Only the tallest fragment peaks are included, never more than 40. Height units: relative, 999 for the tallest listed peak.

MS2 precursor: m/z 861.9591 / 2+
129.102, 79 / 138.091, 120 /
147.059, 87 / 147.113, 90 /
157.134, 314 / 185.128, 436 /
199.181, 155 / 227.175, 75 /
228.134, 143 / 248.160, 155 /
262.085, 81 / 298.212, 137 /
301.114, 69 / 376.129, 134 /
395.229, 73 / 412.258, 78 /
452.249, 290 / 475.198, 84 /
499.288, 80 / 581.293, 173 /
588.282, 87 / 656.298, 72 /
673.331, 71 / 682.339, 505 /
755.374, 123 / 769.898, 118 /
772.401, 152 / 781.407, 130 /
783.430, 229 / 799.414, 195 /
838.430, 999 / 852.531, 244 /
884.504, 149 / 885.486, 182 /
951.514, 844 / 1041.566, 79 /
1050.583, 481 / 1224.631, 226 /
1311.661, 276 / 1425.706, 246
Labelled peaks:
* 129.102 = y1-H2O
* 147.113 = y1
* 157.134 = a2
* 185.128 = b2
* 199.181 = internal LL-CO
* 227.175 = internal LL
* 228.134 = internal LN
* 248.160 = y2
* 298.212 = b3
* 395.229 = y3
* 412.258 = b4
* 452.249 = y4
* 499.288 = b5
* 581.293 = y5
* 682.339 = y6
* 769.898 = y14++
* 781.407 = y7
* 838.430 = y8
* 885.486 = b8
* 1224.631 = y11
* 1311.661 = y12
* 1425.706 = y13
Sequence: ALLNSM[+57.0215]VVGVTEGFTK (0.70); else another sequence or form (0.30)

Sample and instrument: Sample conditions: method: data-dependent acquisition. enzyme=trypsin. The fragments were produced by HCD.